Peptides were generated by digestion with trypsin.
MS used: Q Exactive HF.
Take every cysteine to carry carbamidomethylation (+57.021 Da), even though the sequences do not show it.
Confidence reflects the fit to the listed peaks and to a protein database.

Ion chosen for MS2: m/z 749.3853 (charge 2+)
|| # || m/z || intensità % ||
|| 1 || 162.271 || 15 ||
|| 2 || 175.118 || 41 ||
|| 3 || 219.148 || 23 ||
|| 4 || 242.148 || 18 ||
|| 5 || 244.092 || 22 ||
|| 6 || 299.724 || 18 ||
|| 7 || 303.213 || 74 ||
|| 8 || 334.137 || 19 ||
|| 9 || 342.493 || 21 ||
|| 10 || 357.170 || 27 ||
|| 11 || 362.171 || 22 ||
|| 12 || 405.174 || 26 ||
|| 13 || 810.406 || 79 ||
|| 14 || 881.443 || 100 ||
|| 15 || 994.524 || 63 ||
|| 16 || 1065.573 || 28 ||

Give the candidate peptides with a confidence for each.
VFDAAIATAYGDKR
Assignment confidence: 0.99

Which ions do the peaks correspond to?
881.443: y8, 810.406: y7, 303.213: y2, 994.524: y9, 175.118: y1, 1065.573: y10, 405.174: int. FDAA, 219.148: a2, 362.171: b3, 334.137: int. FDA

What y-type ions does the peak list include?
y1, y2, y7, y8, y9 and y10.